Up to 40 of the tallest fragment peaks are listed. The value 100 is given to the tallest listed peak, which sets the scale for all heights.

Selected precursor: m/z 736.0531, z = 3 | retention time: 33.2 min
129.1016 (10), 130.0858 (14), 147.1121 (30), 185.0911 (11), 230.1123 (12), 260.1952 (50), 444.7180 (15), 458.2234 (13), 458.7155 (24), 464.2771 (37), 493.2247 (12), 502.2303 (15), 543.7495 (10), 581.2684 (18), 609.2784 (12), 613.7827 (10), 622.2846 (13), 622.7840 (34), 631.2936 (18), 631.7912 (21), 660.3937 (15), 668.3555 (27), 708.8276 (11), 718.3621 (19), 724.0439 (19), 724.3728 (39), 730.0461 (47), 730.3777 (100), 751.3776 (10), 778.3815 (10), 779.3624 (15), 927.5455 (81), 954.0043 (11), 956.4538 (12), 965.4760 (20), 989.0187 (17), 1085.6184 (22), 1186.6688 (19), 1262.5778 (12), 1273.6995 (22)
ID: QTASHTGIHSTGTPGITALDIK [90%]
Modified residues: none; Elemental formula: C94H156N28O33; Monoisotopic mass: 2205.1390 Da; Mass error: -0.7 ppm; Intensity explained: 70%; Bonds covered: 8 of 21; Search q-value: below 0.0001; Protein match: Pre-mRNA-processing factor 19 (prp-19, Q10051); Organism: Caenorhabditis elegans
What each peak is:
ion	m/z
y1-H2O	129.10
y1-NH3	130.09
y1	147.11
b2	230.11
y2	260.20
b9-H2O^2+	458.22
b9-NH3^2+	458.72
y9^2+	464.28
b10-NH3^2+	502.23
b12-NH3^2+	581.27
b13-H2O^2+	631.29
b13-NH3^2+	631.79
y6	660.39
b15-NH3^2+	708.83
prec-H2O^3+	730.05
prec-NH3^3+	730.38
b8-H2O	778.38
b8-NH3	779.36
y9	927.55
y20^2+	989.02
y11	1085.62
y12	1186.67
b13-NH3	1262.58
y13	1273.70

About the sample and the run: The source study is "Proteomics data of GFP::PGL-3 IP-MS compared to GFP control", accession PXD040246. Sample organism: Caenorhabditis elegans. Conditions of this sample: material: embryos; treatment: heat stress (26 °C); extract: GFP-Trap immunoprecipitation. Proteolysis was carried out with trypsin. The instrument was Orbitrap Exploris 480, and the fragmentation method was HCD.